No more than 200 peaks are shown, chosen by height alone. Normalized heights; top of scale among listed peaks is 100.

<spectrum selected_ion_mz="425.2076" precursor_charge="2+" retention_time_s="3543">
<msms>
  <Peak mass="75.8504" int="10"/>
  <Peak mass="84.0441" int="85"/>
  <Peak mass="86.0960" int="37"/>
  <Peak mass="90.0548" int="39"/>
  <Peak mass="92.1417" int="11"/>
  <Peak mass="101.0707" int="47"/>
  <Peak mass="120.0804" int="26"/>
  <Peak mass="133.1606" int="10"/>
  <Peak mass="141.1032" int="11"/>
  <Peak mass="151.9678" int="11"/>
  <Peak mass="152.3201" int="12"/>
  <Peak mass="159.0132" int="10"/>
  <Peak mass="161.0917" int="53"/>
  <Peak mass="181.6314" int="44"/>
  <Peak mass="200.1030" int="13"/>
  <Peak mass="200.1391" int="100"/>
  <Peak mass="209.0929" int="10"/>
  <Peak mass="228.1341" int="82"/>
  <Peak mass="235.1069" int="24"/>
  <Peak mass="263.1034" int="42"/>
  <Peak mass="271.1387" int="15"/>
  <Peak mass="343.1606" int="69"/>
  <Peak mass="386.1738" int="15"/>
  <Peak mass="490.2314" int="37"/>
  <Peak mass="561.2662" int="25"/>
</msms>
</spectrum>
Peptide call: NIDFAQAA
Confidence: 0.99
Chemical formula: C37H56N10O13 | Mass error: -2.6 ppm | Intensity explained: 83% | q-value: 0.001 | Precursor neutral mass: 848.401 Da | Order not fixed by the main ion series: N1-I2
Identified fragments: a2 200.1391 | imm(Q-NH3) 84.0441 | b2 228.1341 | b3 343.1606 | y2 161.0917 | imm(Q) 101.0707 | int. DF 263.1034 | y1 90.0548 | b4 490.2314 | imm(L/I) 86.0960 | imm(F) 120.0804 | b5 561.2662 | int. DF-CO 235.1069 | y3-H2O 271.1387 | int. AQ 200.1030

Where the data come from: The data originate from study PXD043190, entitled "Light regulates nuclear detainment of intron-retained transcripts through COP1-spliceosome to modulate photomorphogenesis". The sample under study is from Arabidopsis thaliana. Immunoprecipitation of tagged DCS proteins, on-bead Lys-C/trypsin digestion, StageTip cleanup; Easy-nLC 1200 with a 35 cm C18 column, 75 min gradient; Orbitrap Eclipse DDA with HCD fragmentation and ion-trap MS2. The protease used was trypsin. The fragmentation method was HCD.